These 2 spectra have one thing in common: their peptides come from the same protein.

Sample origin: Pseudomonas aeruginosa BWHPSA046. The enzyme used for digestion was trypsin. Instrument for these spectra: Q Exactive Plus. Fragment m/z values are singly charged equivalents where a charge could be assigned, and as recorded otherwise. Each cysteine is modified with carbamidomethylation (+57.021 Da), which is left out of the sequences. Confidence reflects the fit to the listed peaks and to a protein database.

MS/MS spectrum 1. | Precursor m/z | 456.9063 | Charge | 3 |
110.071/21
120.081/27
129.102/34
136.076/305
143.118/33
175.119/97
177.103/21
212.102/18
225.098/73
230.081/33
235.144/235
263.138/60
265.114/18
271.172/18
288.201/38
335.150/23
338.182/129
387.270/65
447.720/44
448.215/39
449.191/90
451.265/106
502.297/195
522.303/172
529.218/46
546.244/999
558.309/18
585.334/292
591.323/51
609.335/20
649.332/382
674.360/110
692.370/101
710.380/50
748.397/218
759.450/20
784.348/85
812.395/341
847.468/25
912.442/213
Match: SHLLASTIPNCR, 0.99
Fragment matches:
| m/z | ion |
|---|---|
| 546.244 | y4 |
| 522.303 | b5 |
| 338.182 | b3 |
| 451.265 | b4 |
| 692.370 | b7-H2O |
| 175.119 | y1 |
| 449.191 | y3 |
| 225.098 | b2 |
| 591.323 | b6-H2O |
| 710.380 | b7 |
| 529.218 | y4-NH3 |
| 335.150 | y2 |
| 110.071 | immonium H |
| 609.335 | b6 |
| 265.114 | y4-NH3^2+ |
| 212.102 | int. PN |

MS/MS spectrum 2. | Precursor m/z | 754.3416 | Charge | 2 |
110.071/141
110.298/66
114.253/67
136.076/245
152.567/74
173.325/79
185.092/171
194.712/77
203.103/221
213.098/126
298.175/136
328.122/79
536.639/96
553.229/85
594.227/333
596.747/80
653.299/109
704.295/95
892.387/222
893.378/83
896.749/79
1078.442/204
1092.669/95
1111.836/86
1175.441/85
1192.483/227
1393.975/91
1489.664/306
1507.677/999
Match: TTLNGEGLQHEDGH, 0.99
Fragment matches:
| m/z | ion |
|---|---|
| 1507.677 | parent |
| 594.227 | y5 |
| 1192.483 | y11 |
| 892.387 | y8 |
| 203.103 | b2 |
| 1078.442 | y10 |
| 185.092 | b2-H2O |
| 110.071 | immonium H |
| 298.175 | b3-H2O |
| 213.098 | y2 |
| 653.299 | y12^2+ |
| 596.747 | y11^2+ |
| 328.122 | y3 |

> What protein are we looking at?
Pyruvate dehydrogenase E1 component (aceE, Q59637).

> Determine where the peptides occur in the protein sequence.
TTLNGEGLQHEDGH (625-638), SHLLASTIPNCR (639-650).

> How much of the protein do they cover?
3% (26 of 882 residues).